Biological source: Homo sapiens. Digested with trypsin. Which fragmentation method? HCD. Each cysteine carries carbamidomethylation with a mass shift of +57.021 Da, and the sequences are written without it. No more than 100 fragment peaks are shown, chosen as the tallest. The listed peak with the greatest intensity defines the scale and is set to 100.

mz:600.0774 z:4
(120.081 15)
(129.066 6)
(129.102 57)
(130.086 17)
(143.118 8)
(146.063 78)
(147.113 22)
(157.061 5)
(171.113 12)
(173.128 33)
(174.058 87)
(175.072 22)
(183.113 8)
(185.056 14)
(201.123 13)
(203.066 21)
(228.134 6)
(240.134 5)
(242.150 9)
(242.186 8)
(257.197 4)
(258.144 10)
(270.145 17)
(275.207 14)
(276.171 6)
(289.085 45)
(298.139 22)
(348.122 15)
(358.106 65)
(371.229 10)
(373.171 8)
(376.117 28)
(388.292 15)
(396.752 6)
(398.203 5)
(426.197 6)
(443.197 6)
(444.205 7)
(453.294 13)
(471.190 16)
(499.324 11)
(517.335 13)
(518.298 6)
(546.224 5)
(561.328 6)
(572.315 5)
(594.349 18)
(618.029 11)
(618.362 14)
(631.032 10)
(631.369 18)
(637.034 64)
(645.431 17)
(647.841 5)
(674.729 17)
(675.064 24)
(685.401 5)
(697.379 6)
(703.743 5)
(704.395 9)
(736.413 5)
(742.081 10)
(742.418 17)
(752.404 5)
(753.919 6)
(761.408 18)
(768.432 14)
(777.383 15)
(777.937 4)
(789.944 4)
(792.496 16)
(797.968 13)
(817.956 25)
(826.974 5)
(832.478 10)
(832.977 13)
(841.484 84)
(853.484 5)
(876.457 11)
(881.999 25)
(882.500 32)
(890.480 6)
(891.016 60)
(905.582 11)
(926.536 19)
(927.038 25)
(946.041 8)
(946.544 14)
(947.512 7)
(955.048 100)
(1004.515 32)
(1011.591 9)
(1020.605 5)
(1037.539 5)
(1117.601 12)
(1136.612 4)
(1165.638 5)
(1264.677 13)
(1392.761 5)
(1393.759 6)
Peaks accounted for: y1 = 147.113 | y2 = 275.207 | y3 = 388.292 | y4 = 517.335 | y5 = 645.431 | y6 = 792.496 | y6++ = 396.752 | y7 = 905.582 | y7++ = 453.294 | y8 = 1020.605 | y13++ = 797.968 | y14++ = 841.484 | y14+++ = 561.328 | y15++ = 891.016 | y15+++ = 594.349 | y16++ = 926.536 | y16+++ = 618.029 | y17++ = 955.048 | y17+++ = 637.034 | y18++ = 1011.591 | y18+++ = 674.729 | y19+++ = 703.743 | y20+++ = 742.081 | b1 = 174.058 | b2 = 289.085 | b3 = 376.117 | b5 = 546.224 | y1-H2O = 129.102 | y1-NH3 = 130.086 | y2-H2O = 257.197 | y4-H2O = 499.324 | y14-H2O++ = 832.478 | y14-NH3++ = 832.977 | y15-NH3++ = 882.500 | y17-H2O++ = 946.041 | b3-H2O = 358.106 | b4-H2O = 471.190 | a1 = 146.063 | a3 = 348.122 | internal GA = 129.066 | internal LG-CO = 143.118 | internal LG = 171.113 | internal SL-CO = 173.128 | internal DS-CO = 175.072 | internal SL-H2O = 183.113 | internal DS-H2O = 185.056 | internal SL = 201.123 | internal DS = 203.066 | internal GAV = 228.134 | internal KE-H2O = 240.134 | internal LGA = 242.150 | internal LK = 242.186 | internal KE = 258.144 | internal FK = 276.171 | internal KEL = 371.229 | internal DSLG = 373.171 | internal LFKE = 518.298 | Imm-F = 120.081 | y16+++ isotope = 618.362 | y18+++ isotope = 675.064 | y20+++ isotope = 742.418 | y16++ isotope = 927.038 | y17-H2O++ isotope = 946.544
Match: [Acetyl]-MDSLGAVSTRLGFDLFKELKK (99%)
PTMs: acetylation on the N-terminus | Formula: C108H177N27O32S | Mass error: +1.3 ppm | Share of listed intensity explained: 79% | Bond coverage: 16 of 20 | Order not shown by the fragments: T9-F13